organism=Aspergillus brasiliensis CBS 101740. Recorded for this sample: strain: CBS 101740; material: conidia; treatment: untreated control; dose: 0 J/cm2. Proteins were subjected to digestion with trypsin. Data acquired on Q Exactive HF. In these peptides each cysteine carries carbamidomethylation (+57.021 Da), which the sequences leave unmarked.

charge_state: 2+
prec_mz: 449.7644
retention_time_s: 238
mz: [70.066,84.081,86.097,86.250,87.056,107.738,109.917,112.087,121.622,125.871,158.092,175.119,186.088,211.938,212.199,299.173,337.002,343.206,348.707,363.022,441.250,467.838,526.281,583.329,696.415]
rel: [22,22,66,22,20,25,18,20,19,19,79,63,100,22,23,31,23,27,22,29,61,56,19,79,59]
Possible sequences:
1. NAITRPAR (strong)
Modifications: none
Mass error: -0.2 ppm
Intensity explained: 69%
Backbone bonds with an ion: 4 of 7
Protein's organism: Aspergillus brasiliensis
Precursor neutral mass: 897.514 Da
Order taken from the database: N1-A2, T4-R5, P6-A7
Fragment matches: 186.088 b2, 158.092 a2, 583.329 y5-NH3, 86.097 imm(L/I), 175.119 y1, 441.250 parent-NH3 2+, 696.415 y6-NH3, 299.173 b3, 343.206 y3, 348.707 y6-NH3 2+, 70.066 imm(P), 87.056 a1, 112.087 imm(R-NH3)